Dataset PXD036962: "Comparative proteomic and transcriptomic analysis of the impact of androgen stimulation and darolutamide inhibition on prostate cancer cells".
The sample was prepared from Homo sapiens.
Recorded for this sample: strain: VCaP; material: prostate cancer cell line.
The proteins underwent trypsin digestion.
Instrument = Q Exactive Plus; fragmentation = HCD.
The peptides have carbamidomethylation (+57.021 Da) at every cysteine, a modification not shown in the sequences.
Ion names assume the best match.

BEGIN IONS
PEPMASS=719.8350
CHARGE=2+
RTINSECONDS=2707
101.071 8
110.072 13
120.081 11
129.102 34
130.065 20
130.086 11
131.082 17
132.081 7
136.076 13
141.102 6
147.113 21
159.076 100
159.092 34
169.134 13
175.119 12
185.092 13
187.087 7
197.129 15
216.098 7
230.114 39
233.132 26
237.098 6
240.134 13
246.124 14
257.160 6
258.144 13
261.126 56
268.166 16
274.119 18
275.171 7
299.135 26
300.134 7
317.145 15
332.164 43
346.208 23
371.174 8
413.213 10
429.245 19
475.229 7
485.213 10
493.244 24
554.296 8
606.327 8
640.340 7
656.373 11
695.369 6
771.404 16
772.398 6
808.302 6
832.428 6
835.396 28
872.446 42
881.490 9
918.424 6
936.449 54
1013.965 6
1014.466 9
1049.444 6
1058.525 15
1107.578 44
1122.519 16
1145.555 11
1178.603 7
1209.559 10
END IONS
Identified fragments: 147.11 y1 +K | 275.17 y2 +Q | 346.21 y3 +A | 493.24 y4 +M(ox) | 606.33 y5 +I | 835.40 y7 +DN | 936.45 y8 +T | 1122.52 y9 +W | 1209.56 y10 +S | 159.08 b2 +TG | 230.11 b3 +A | 317.15 b4 +S | 129.10 y1-H2O | 130.09 y1-NH3 | 257.16 y2-H2O | 258.14 y2-NH3 | 429.25 y4-CH4SO | 475.23 y4-H2O | 656.37 y6-CH4SO | 771.40 y7-CH4SO | 872.45 y8-CH4SO | 1058.53 y9-CH4SO | 1145.56 y10-CH4SO | 299.14 b4-H2O | 485.21 b5-H2O | 131.08 a2 | 216.10 internal GAS | 233.13 internal IM(ox)-CO | 246.12 internal SW-CO | 261.13 internal IM(ox) | 274.12 internal SW | 332.16 internal IM(ox)A | 101.07 immonium Q | 159.09 immonium W
Suggested sequence: TGASWTDNIM(ox)AQK
How sure: firm
Modified residues: oxidation on M10
Molecular formula: C60H95N17O22S
Monoisotopic mass: 1437.6558 Da
From protein: Arpin (ARPIN, Q7Z6K5)
Residues: 191-203
Measured neutral mass: 1437.655 Da